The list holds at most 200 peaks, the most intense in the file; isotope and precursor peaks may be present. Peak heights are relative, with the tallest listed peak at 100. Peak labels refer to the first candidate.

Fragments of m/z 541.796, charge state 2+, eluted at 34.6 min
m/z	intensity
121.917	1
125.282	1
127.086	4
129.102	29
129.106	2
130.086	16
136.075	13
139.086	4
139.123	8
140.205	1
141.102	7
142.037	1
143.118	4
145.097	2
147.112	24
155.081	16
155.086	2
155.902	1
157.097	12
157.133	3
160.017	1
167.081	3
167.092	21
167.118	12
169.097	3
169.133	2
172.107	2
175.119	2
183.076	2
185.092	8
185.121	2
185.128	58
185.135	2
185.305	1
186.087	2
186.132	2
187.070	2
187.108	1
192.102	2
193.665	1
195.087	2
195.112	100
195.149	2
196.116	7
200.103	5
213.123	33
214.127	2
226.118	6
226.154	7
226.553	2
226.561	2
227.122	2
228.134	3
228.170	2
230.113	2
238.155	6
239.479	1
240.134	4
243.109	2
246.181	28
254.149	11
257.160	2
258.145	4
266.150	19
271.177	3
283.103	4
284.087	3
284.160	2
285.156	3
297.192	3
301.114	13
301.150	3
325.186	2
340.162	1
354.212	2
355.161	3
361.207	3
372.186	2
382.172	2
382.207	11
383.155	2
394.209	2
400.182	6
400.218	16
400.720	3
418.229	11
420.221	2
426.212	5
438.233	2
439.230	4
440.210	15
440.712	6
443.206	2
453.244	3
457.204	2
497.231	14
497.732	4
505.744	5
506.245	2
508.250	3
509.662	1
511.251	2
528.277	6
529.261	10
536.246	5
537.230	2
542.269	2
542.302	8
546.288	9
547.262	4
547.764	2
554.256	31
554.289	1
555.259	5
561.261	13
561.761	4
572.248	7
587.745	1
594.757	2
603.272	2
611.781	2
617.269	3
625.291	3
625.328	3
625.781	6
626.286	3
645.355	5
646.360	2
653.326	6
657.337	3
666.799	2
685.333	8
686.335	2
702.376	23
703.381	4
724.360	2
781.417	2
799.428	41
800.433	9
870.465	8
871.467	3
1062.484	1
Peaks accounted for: 147.11 y1 +K, 246.18 y2 +V, 361.21 y3 +D, 418.23 y4 +G, 546.29 y5 +Q, 645.36 y6 +V, 702.38 y7 +G, 799.43 y8 +P, 400.22 y8 2+, 870.47 y9 +A, 213.12 b2 +(+26.02)-VS, 284.16 b3 +A, 438.23 b5 +PG, 129.10 y1-H2O, 130.09 y1-NH3, 228.17 y2-H2O, 528.28 y5-H2O, 529.26 y5-NH3, 781.42 y8-H2O, 195.11 b2-H2O, 266.15 b3-H2O, 420.22 b5-H2O, 185.13 a2, 127.09 internal PG-CO, 141.10 internal AP-CO, 155.08 internal PG, 157.10 internal GV, 169.10 internal AP, 186.09 internal QG, 226.12 internal APG, 228.13 internal VQ, 254.15 internal PGV, 285.16 internal GVQ, 301.11 internal QGD, 325.19 internal APGV, 382.21 internal PGVQ, 400.18 internal VQGD, 439.23 internal PGVQG, 554.26 internal PGVQGD, 196.12 b2-H2O isotope, 214.13 b2 isotope, 400.72 y8 2+ isotope, 555.26 internal PGVQGD isotope, 646.36 y6 isotope, 703.38 y7 isotope, 800.43 y8 isotope, 871.47 y9 isotope
Best match: (+26.02)-VSAPGVQGDVK 0.90
Calculated mass: 1081.5768 Da; Matched intensity: 64%; Cleavages seen: 9 of 10; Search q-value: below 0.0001; Protein: Neuroblast differentiation-associated protein AHNAK (AHNAK, Q09666); Location: 520-530; Species: Homo sapiens; Neutral mass: 1081.577 Da; Residues whose order the peaks leave open: V1-S2

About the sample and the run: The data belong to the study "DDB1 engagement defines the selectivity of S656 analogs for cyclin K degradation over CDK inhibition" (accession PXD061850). Sample: Homo sapiens. Sample details: strain: OCI-AML5; material: cells. Digestion of the proteins employed trypsin. The instrument was Q Exactive HF, and the fragmentation method was HCD.